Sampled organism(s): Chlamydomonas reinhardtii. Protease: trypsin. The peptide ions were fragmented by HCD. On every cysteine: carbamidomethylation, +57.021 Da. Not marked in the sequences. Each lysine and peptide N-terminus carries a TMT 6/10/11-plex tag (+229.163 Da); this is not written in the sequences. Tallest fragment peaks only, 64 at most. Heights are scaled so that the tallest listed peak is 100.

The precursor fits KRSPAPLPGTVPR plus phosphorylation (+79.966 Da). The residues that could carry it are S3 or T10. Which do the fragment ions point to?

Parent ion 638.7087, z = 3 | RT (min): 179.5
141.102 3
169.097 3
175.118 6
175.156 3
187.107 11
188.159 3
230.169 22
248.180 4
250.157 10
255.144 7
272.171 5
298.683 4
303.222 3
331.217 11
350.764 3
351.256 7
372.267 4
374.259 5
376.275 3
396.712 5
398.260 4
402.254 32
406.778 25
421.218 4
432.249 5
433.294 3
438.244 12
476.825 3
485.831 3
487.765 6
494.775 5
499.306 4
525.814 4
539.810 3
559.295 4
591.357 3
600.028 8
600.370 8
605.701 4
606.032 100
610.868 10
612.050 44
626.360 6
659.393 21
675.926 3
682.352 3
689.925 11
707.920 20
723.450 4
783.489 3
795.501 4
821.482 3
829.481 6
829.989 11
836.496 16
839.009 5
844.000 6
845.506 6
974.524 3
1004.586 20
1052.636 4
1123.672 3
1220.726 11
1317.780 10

S3 is the modified position, so the peptide reads KRS[+79.9663]PAPLPGTVPR. On the basis of y6 at 626.360, y8 at 836.496 and y10 at 1004.586, the site that fits is S3, not T10.

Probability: 99%
Assigned peaks: 175.118 y1, 272.171 y2, 626.360 y6, 836.496 y8, 1004.586 y10, 372.267 b2^2+, 539.810 b5^2+, 255.144 y2-NH3, 406.778 b3-H3PO4^2+, 723.450 b10-H3PO4^2+, 230.169 cleaved tag